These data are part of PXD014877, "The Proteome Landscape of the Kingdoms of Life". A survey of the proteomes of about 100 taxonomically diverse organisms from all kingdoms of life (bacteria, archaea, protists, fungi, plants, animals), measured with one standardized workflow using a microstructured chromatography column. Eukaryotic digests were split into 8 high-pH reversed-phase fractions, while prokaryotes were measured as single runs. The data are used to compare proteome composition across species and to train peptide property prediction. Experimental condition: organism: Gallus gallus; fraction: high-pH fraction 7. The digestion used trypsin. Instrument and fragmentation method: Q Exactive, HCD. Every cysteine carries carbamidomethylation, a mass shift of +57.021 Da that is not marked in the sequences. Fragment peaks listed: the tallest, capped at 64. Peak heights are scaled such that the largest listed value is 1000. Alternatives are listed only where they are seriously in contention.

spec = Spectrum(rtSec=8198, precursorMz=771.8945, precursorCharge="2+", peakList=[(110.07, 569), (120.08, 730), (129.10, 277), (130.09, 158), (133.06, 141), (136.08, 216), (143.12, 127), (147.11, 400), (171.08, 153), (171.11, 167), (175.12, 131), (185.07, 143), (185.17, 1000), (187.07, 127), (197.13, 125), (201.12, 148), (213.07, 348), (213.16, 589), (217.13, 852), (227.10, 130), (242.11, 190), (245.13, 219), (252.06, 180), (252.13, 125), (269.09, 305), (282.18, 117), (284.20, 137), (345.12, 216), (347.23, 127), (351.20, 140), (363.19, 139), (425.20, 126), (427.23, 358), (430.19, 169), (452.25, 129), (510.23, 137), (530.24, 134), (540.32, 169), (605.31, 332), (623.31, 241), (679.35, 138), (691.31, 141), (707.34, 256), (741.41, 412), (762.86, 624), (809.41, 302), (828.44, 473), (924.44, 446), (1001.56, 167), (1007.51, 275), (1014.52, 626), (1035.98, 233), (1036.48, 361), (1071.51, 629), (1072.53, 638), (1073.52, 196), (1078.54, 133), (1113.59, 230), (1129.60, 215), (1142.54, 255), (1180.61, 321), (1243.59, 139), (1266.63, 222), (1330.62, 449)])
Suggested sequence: VLSTAFDSVLM[Oxidation]SEK (confidence 0.90)
Formula: C67H111N15O24S
Calculated monoisotopic mass: 1541.7647 Da
Error: +6.3 ppm
Source protein: Integrin beta-1-binding protein 1 (ITGB1BP1, A0A8V0XJW8)
Location: 186-199
Taxon: Gallus gallus
Observed mass: 1541.774 Da
Order not fixed by the main ion series: V1-L2, S8-V9, S12-E13
Peak labels: immonium F = 120.08, y1-H2O = 129.10, y1-NH3 = 130.09, y1 = 147.11, a2 = 185.17, b2 = 213.16, b3-H2O = 282.18, y3 = 363.19, y4 = 510.23, y5-H2O = 605.31, y5 = 623.31, y7 = 809.41, y8 = 924.44, y9-CH4SO = 1007.51, y9 = 1071.51, y10-CH4SO = 1078.54, y10 = 1142.54, b11 = 1180.61, y11 = 1243.59, y12-CH4SO = 1266.63, y12 = 1330.62